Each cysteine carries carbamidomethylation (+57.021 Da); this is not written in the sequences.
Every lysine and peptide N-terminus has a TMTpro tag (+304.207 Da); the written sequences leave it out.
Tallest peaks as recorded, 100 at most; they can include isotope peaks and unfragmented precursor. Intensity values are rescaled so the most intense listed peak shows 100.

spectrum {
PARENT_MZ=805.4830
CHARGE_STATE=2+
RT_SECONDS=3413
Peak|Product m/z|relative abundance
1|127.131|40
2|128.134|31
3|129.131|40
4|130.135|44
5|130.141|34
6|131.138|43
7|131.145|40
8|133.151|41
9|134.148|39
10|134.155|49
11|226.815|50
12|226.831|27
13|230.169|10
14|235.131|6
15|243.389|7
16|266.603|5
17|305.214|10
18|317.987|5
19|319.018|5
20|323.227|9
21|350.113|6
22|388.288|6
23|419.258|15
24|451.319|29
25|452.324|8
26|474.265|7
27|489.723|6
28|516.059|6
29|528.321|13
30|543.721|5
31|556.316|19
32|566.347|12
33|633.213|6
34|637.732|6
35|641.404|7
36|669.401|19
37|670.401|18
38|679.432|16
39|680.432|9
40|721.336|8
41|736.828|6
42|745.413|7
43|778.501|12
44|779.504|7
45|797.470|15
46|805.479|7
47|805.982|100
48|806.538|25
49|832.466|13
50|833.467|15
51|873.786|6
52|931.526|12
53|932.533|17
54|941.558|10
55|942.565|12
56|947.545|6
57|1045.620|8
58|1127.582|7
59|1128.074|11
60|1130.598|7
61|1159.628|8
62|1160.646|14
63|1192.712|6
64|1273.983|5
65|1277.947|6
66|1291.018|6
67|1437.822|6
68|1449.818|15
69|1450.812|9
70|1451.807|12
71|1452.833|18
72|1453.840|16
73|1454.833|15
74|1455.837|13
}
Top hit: NHLYVIDK (99%)
PTMs: only the fixed ones; Theoretical neutral mass: 1608.9485 Da; Precursor error: +1.8 ppm; Explained intensity: 52%; Cleavages seen: 7 of 7; Protein's organism: Bdellovibrio bacteriovorus; Measured neutral mass: 1608.951 Da
Annotation: 127.131 reporter, 128.134 reporter, 129.131 reporter, 130.135 reporter, 130.141 reporter, 131.138 reporter, 131.145 reporter, 133.151 reporter, 134.148 reporter, 134.155 reporter, 305.214 whole tag, 419.258 b1, 451.319 y1, 452.324 y1 13C, 528.321 a2, 556.316 b2, 566.347 y2, 641.404 a3, 669.401 b3, 679.432 y3, 680.432 y3 13C, 778.501 y4, 779.504 y4 13C, 805.479 prec^2+, 832.466 b4, 931.526 b5, 941.558 y5, 942.565 y5 13C

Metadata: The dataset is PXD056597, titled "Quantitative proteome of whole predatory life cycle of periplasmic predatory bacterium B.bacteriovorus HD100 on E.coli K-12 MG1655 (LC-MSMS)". Taxon: Bdellovibrio bacteriovorus HD100. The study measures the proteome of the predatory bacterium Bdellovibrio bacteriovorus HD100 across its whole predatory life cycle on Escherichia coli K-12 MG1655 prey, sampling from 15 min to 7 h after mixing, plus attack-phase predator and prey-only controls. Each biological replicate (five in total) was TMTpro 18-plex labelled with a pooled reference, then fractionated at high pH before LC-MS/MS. Sample details: strain: HD100 and K-12 MG1655; material: cell pellet; genotype: wild type; medium: Ca/HEPES buffer. Digest: trypsin. Recorded on Orbitrap Fusion Lumos.